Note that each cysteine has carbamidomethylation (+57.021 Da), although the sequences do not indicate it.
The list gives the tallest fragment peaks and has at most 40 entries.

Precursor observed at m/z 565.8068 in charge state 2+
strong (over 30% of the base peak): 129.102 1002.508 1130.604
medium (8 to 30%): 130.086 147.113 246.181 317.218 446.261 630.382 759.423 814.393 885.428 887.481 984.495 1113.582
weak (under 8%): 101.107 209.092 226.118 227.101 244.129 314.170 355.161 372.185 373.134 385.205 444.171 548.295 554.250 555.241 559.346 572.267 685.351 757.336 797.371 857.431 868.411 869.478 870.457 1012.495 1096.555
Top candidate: KDQEALEAVK
Confidence: 99%
PTMs: none | Chemical formula: C48H83N13O18 | Neutral mass: 1129.599 Da
Marked peaks:
147.113: y1
246.181: y2
317.218: y3
446.261: y4
559.346: y5
630.382: y6
759.423: y7
887.481: y8
1002.508: y9
244.129: b2
372.185: b3
572.267: b5
685.351: b6
814.393: b7
885.428: b8
984.495: b9
129.102: y1-H2O
130.086: y1-NH3
869.478: y8-H2O
870.457: y8-NH3
226.118: b2-H2O
227.101: b2-NH3
355.161: b3-NH3
555.241: b5-NH3
797.371: b7-NH3
868.411: b8-NH3
101.107: a1
857.431: a8
1130.604: prec
314.170: internal EAL
373.134: internal DQE
385.205: internal ALEA
444.171: internal DQEA

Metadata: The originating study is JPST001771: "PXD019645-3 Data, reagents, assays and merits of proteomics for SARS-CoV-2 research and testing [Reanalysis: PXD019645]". Conditions of this sample: material: cells. The enzyme used for digestion was trypsin. The measurements were made on Orbitrap Fusion Lumos.